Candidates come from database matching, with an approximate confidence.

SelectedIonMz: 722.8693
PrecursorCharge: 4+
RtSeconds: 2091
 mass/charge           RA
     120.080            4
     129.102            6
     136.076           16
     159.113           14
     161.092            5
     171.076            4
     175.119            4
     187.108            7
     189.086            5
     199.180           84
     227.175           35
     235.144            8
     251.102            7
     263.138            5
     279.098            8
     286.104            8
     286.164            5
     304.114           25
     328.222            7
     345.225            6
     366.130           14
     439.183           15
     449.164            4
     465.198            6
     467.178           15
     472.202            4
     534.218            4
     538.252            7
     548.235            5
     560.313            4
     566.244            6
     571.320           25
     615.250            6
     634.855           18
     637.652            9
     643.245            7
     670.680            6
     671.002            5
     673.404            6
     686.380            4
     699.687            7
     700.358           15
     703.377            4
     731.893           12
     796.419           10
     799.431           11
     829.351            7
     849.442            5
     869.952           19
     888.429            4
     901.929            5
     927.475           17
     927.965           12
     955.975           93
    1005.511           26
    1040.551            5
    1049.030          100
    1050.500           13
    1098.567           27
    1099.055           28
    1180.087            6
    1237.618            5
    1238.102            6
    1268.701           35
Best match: LITSDYVSVGDFEGHPMLKVEPEGLR
Confidence: 0.99
Mods: none
Formula: C129H202N32O41S
Mass error: +1.9 ppm
Bond coverage: 19 of 25
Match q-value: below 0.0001
From protein: Fumarate hydratase class I (Amuc_2144, B2UPS4)
Position in protein: 23-48
Species: Akkermansia muciniphila
Precursor neutral mass: 2887.448 Da
Labelled peaks:
y19++	1049.03
y17++	955.98
a2	199.18
b2	227.18
y11	1268.70
y20++	1098.57
y18++	1005.51
y5	571.32
internal TSD	304.11
y15++	869.95
y11++	634.86
y16++	927.48
imm Y	136.08
y6	700.36
internal TSDY	467.18
internal VS-CO	159.11
internal SDY	366.13
y13++	731.89
y7	799.43
y14++	796.42
y17+++	637.65
internal TSD-H2O	286.10
internal YV-CO	235.14
internal DY	279.10
y19+++	699.69
internal DY-CO	251.10
internal VS	187.11
b3	328.22
y3	345.23
y21++	1180.09
y18+++	670.68
internal SDYV	465.20
internal YV	263.14
internal TS-CO	161.09
y22++	1237.62
internal TS	189.09
y5++	286.16
y1	175.12
internal TS-H2O	171.08
y12++	703.38
imm F	120.08
internal GDFE	449.16

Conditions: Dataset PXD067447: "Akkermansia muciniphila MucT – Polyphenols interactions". Organism(s): Akkermansia muciniphila ATCC BAA-835. Sample details: strain: MucT (ATCC BAA-835); material: cells; medium: basal medium; treatment: vehicle control; time: 12 h. Proteolysis: trypsin. MS instrument: Orbitrap Exploris 480 | fragmentation: HCD.